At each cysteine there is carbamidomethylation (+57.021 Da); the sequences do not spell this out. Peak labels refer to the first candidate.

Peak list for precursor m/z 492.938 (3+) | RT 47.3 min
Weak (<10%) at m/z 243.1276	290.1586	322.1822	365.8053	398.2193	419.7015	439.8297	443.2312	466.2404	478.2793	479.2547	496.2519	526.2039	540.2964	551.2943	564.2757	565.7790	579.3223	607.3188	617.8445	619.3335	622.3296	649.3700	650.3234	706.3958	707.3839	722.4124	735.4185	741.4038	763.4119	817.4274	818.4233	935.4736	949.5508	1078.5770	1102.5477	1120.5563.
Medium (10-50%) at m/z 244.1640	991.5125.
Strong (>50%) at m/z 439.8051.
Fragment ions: 244.1640 y2 +PK, 722.4124 y6, 949.5508 y9 +GVA, 1078.5770 y10 +E, 617.8445 y12^2 +GV, 243.1276 b2 +LE
Putative peptide: LEGVEGVAHIIDPK
Confidence in the match: strong
Explained intensity: 12%; Protein match: Cytoplasmic dynein 1 heavy chain 1 (DYNC1H1, Q14204); Protein positions: 2244-2257; Measured neutral mass: 1475.792 Da

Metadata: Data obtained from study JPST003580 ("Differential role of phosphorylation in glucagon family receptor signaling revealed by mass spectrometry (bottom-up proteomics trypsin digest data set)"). This sample is of Homo sapiens origin. Protease: trypsin.